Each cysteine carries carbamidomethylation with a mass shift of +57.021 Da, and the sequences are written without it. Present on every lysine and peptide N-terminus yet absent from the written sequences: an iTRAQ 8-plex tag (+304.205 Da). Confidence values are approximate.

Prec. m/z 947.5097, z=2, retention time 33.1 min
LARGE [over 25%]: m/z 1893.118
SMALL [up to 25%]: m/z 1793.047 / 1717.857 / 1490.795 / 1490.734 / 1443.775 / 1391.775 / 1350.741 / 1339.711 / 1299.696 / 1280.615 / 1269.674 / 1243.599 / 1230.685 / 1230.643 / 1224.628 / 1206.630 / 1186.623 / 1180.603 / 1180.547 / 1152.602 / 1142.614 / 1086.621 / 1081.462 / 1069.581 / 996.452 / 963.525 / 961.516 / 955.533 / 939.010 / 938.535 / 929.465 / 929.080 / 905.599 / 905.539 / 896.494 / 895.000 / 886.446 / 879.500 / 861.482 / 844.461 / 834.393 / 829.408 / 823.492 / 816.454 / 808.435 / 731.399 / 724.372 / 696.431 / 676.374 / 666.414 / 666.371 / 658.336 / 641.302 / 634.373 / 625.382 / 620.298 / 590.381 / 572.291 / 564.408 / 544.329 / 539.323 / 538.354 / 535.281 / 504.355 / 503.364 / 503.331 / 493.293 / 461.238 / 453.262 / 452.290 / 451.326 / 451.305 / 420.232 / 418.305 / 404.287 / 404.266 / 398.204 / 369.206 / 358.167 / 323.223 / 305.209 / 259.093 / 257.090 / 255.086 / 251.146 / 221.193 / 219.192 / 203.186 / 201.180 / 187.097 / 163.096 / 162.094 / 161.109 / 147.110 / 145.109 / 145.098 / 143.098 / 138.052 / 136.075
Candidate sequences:
1. VVSSMFNTVSSK: 0.90
Modified residues: only the fixed ones
Molecular formula: C69[13C]14H140N20[15N]2O25S
Calculated monoisotopic mass: 1893.0491 Da
Error: -23.4 ppm
Matched intensity: 17%
Bond coverage: 9 of 11
Precursor neutral mass: 1893.005 Da
Order not shown by the fragments: S4-M5, T8-V9
What each peak is: b1 404.287, y1 451.326, b2 503.364, y2 538.354, b3 590.381, y3 625.382, precursor-H2O^2 938.535, precursor-NH3^2 939.010, b6 955.533, b7 1069.581, y7 1086.621, b8-H2O 1152.602, b9 1269.674, b10-NH3 1339.711, b11 1443.775, y11 1490.795

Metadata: Species of origin: Arachis hypogaea. Sample details: run type: fraction series; material: shell; extract: high-pH reversed-phase peptide fraction; itraq channels: mixed treatment conditions. The enzyme used for digestion was trypsin. Run on TripleTOF 5600.